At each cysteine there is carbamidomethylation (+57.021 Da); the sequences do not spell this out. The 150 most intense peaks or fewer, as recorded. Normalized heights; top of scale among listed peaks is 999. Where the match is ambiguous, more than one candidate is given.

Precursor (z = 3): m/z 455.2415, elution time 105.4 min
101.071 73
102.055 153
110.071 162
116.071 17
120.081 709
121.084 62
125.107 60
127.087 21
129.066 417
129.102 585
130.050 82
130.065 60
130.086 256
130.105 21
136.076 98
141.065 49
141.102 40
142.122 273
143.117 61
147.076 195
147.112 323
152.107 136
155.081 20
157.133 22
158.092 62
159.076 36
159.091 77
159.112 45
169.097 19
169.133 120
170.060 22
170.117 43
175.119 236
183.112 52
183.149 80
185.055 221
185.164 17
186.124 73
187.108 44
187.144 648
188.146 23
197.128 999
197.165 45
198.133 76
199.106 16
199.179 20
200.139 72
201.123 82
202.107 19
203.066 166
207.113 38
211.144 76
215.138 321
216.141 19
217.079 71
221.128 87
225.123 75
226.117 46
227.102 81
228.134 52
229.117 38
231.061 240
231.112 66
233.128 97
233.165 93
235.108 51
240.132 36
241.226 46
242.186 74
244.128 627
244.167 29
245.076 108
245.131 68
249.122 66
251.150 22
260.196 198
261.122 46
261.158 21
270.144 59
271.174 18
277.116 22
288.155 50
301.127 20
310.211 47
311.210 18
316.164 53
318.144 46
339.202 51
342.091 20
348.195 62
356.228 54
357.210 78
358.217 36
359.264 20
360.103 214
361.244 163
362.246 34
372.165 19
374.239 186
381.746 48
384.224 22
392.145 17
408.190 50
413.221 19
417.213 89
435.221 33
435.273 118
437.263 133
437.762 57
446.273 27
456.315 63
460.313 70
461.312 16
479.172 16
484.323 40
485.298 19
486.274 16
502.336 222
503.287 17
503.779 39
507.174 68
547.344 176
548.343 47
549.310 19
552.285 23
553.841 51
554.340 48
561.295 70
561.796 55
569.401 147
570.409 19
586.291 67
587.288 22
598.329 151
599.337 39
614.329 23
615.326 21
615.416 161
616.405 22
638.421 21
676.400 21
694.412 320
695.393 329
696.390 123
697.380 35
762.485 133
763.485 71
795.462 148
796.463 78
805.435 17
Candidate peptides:
* EIDDEFIKNLK	99%
Modifications: none; Formula: C61H98N14O21; Precursor error: -0.3 ppm; Intensity explained: 30%; Bonds covered: 8 of 10; Protein: Atlastin-1 (ATL1, Q8WXF7); Precursor neutral mass: 1362.703 Da
What each peak is: 102.055 -> a1; 120.081 -> imm F; 121.084 -> imm F+i; 129.102 -> y1-H2O; 130.086 -> y1-NH3; 147.112 -> y1; 215.138 -> a2; 216.141 -> a2+i; 225.123 -> b2-H2O; 242.186 -> y2-H2O; 260.196 -> y2; 342.091 -> internal DDE-H2O; 356.228 -> y3-H2O; 357.210 -> y3-NH3; 358.217 -> y3-NH3+i; 360.103 -> internal DDE; 374.239 -> y3; 381.746 -> y6^2; 392.145 -> internal DEF; 437.263 -> y7-H2O^2; 437.762 -> y7-H2O^2+i; 484.323 -> y4-H2O; 502.336 -> y4; 503.779 -> y8^2; 507.174 -> internal DDEF; 552.285 -> y9-H2O^2; 561.295 -> y9^2; 561.796 -> y9^2+i; 615.416 -> y5; 762.485 -> y6; 763.485 -> y6+i

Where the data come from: Organism of origin: Homo sapiens. The sample: material: primary fibroblasts; treatment: untreated control; extract: cytoplasmic fraction; method: LC-MS/MS data-dependent, Q Exactive, label-free. Proteolysis was carried out with trypsin. Fragmentation: HCD.